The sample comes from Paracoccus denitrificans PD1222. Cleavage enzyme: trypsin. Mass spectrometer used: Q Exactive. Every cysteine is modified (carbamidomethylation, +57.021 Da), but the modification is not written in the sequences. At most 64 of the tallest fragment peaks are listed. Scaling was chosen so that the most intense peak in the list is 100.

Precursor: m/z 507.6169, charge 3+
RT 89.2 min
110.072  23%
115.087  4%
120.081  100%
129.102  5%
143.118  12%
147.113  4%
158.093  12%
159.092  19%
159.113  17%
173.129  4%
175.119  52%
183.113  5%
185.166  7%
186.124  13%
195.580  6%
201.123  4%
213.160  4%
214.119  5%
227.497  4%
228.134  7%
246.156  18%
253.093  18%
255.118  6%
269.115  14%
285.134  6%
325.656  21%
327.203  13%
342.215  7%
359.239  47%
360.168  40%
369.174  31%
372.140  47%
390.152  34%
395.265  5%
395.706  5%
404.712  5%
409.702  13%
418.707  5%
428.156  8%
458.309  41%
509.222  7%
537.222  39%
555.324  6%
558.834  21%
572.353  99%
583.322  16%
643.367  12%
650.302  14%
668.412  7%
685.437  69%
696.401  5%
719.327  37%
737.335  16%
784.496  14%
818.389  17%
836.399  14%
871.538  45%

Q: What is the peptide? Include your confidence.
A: HDHFLSVLNVLAR
Estimated confidence: 99%
Close rivals: -

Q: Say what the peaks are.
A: imm. H at 110.072 | imm. F at 120.081 | y_1-NH3 at 158.093 | internal LS-CO at 173.129 | y_1 at 175.119 | internal LS-H2O at 183.113 | internal VL-CO at 185.166 | internal NV-CO at 186.124 | b_3^2 at 195.580 | internal LS at 201.123 | internal VL at 213.160 | internal NV at 214.119 | internal LN at 228.134 | y_2 at 246.156 | b_2 at 253.093 | b_4^2 at 269.115 | internal HF at 285.134 | b_5^2 at 325.656 | internal VLN at 327.203 | y_3-NH3 at 342.215 | y_3 at 359.239 | b_6-H2O^2 at 360.168 | b_6^2 at 369.174 | b_3-H2O at 372.140 | b_3 at 390.152 | b_7-H2O^2 at 409.702 | b_7^2 at 418.707 | y_4 at 458.309 | a_4 at 509.222 | b_4 at 537.222 | y_5-NH3 at 555.324 | y_5 at 572.353 | b_5 at 650.302 | y_6-NH3 at 668.412 | y_6 at 685.437 | b_6-H2O at 719.327 | b_6 at 737.335 | b_7-H2O at 818.389 | b_7 at 836.399 | y_8 at 871.538